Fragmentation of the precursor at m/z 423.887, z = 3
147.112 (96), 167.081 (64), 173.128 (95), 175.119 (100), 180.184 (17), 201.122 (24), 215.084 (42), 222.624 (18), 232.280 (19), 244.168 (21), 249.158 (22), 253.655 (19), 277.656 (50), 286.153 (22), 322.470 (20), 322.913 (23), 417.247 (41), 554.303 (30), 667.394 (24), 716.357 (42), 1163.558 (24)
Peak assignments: y1 175.12, y3 417.25, y4 554.30, y4^2 277.66, y5 667.39, b2 286.15, b5 716.36
Possible identities:
  REWMLHIER: firm
Mods: none | Monoisotopic mass: 1268.6448 Da | Share of listed intensity explained: 38% | Bond coverage: 5 of 8 | From protein: Uncharacterized protein ZK632.12 (ZK632.12, P34657) | Position in protein: 120-128 | Taxon: Caenorhabditis elegans | Precursor neutral mass: 1268.639 Da | Stretches of unproven order: R1-E2, W3-M4, I7-E8

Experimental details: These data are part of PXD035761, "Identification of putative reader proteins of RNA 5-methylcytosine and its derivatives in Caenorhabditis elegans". The sample analysed here came from Caenorhabditis elegans. The sample: material: whole worm lysate, RNA bait pulldown; time: gravid adult; medium: NGM plates with E. coli HB101. The enzyme used for digestion was trypsin. Tandem mass spectra were obtained on Q Exactive. Charge deconvolution was applied to those fragments whose charge was readable.